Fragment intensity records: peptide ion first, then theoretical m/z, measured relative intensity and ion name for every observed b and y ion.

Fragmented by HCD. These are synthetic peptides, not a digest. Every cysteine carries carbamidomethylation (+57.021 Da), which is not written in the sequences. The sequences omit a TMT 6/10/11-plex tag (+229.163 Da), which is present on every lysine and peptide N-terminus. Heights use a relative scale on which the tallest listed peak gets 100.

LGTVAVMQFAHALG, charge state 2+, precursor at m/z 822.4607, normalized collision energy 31
	1301.667 / 2% "y13"
	1247.702 / 44% "b10"
	1176.665 / 17% "b9"
	1044.530 / 1% "y10"
	1029.596 / 18% "b8"
	901.538 / 15% "b7"
	874.424 / 2% "y8"
	784.945 / 40% "b13²⁺"
	770.497 / 30% "b6"
	743.383 / 2% "y7"
	728.403 / 100% "b12²⁺"
	692.884 / 87% "b11²⁺"
	671.429 / 13% "b5"
	615.325 / 2% "y6"
	600.392 / 6% "b4"
	501.323 / 3% "b3"
	468.257 / 5% "y5"
	400.276 / 3% "b2"
	397.219 / 19% "y4"
	343.254 / 6% "b1"

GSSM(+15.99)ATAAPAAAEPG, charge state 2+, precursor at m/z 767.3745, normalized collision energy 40
	1161.577 / 1% "b11"
	1090.540 / 2% "b10"
	922.450 / 35% "b8"
	851.413 / 26% "b7"
	780.376 / 13% "b6"
	679.328 / 8% "b5"
	608.291 / 9% "b4"
	461.256 / 5% "b3"
	374.224 / 4% "b2"
	287.192 / 1% "b1"
	173.092 / 100% "y2"

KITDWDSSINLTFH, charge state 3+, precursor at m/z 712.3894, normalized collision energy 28
	1219.574 / 7% "y10"
	1217.693 / 1% "b6"
	1033.495 / 2% "y9"
	990.546 / 17% "b13²⁺"
	918.468 / 6% "y8"
	917.012 / 43% "b12²⁺"
	866.488 / 38% "b11²⁺"
	831.436 / 1% "y7"
	809.946 / 67% "b10²⁺"
	752.924 / 33% "b9²⁺"
	744.404 / 8% "y6"
	696.382 / 26% "b8²⁺"
	652.866 / 7% "b7²⁺"
	631.320 / 5% "y5"
	609.350 / 32% "b6²⁺"
	587.428 / 1% "b1"
	551.837 / 5% "b5²⁺"
	517.277 / 4% "y4"
	458.797 / 54% "b4²⁺"
	404.193 / 16% "y3"
	401.284 / 5% "b3²⁺"
	350.760 / 4% "b2²⁺"
	303.145 / 48% "y2"
	294.218 / 2% "b1²⁺"
	156.077 / 100% "y1"

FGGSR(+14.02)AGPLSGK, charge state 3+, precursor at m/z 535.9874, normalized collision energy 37
	876.489 / 2% "b7"
	858.525 / 12% "y7"
	787.488 / 19% "y6"
	730.466 / 16% "y5"
	633.413 / 22% "y4"
	615.362 / 38% "y11²⁺"
	587.333 / 6% "b10²⁺"
	586.851 / 5% "y10²⁺"
	578.314 / 13% "b4"
	558.340 / 4% "y9²⁺"
	543.817 / 6% "b9²⁺"
	520.329 / 100% "y3"
	514.824 / 2% "y8²⁺"
	491.282 / 10% "b3"
	487.274 / 3% "b8²⁺"
	438.748 / 8% "b7²⁺"
	433.297 / 44% "y2"
	410.237 / 3% "b6²⁺"
	394.247 / 4% "y6²⁺"
	377.239 / 14% "b1"
	376.276 / 10% "y1"
	374.719 / 14% "b5²⁺"
	365.737 / 20% "y5²⁺"

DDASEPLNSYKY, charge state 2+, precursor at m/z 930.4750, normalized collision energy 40
	1400.726 / 1% "y10"
	1329.689 / 1% "y9"
	1321.611 / 1% "b10"
	1242.657 / 1% "y8"
	1158.548 / 3% "b9"
	1113.614 / 14% "y7"
	1071.516 / 6% "b8"
	1016.561 / 3% "y6"
	957.473 / 7% "b7"
	903.477 / 8% "y5"
	844.389 / 9% "b6"
	839.938 / 3% "b11²⁺"
	789.434 / 11% "y4"
	747.336 / 44% "b5"
	702.402 / 10% "y3"
	618.293 / 31% "b4"
	539.339 / 30% "y2"
	531.261 / 31% "b3"
	460.224 / 100% "b2"
	345.197 / 42% "b1"

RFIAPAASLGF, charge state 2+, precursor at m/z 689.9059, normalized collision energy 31
	1213.725 / 5% "b10"
	1156.704 / 7% "b9"
	1043.620 / 39% "b8"
	956.588 / 18% "b7"
	885.551 / 10% "b6"
	733.388 / 3% "y8"
	717.461 / 17% "b4"
	662.351 / 8% "y7"
	646.424 / 6% "b3"
	607.366 / 66% "b10²⁺"
	578.856 / 43% "b9²⁺"
	533.340 / 2% "b2"
	522.314 / 100% "b8²⁺"
	478.798 / 30% "b7²⁺"
	443.279 / 12% "b6²⁺"
	423.224 / 2% "y4"
	407.760 / 4% "b5²⁺"
	386.271 / 2% "b1"
	336.192 / 4% "y3"
	223.108 / 17% "y2"
	166.086 / 10% "y1"

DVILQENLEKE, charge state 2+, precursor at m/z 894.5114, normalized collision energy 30
	1443.826 / 9% "y10"
	1344.757 / 16% "y9"
	1283.704 / 11% "b9"
	1231.673 / 33% "y8"
	1154.662 / 9% "b8"
	1118.589 / 25% "y7"
	1041.578 / 11% "b7"
	990.531 / 25% "y6"
	927.535 / 21% "b6"
	861.488 / 29% "y5"
	820.985 / 57% "b10²⁺"
	798.492 / 32% "b5"
	747.445 / 15% "y4"
	670.434 / 56% "b4"
	634.361 / 27% "y3"
	616.340 / 3% "y8²⁺"
	557.350 / 100% "b3"
	505.318 / 55% "y2"
	444.266 / 96% "b2"
	345.197 / 83% "b1"

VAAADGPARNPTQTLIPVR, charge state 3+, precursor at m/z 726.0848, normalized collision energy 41
	1138.658 / 11% "y10"
	1024.615 / 26% "y9"
	927.562 / 5% "y8"
	924.508 / 7% "y18²⁺"
	903.507 / 4% "b16²⁺"
	888.989 / 2% "y17²⁺"
	882.488 / 3% "b8"
	853.471 / 2% "y16²⁺"
	846.965 / 10% "b15²⁺"
	826.515 / 7% "y7"
	811.451 / 2% "b7"
	790.423 / 19% "b14²⁺"
	760.439 / 100% "y14²⁺"
	739.899 / 12% "b13²⁺"
	731.928 / 2% "y13²⁺"
	714.398 / 27% "b6"
	698.456 / 9% "y6"
	675.870 / 7% "b12²⁺"
	657.377 / 67% "b5"
	647.883 / 2% "y11²⁺"
	597.408 / 6% "y5"
	576.820 / 8% "b10²⁺"
	542.350 / 17% "b4"
	519.798 / 11% "b9²⁺"
	484.324 / 11% "y4"
	471.313 / 25% "b3"
	400.276 / 28% "b2"
	371.240 / 44% "y3"
	329.239 / 36% "b1"
	274.187 / 2% "y2"
	186.124 / 1% "y3²⁺"
	175.119 / 62% "y1"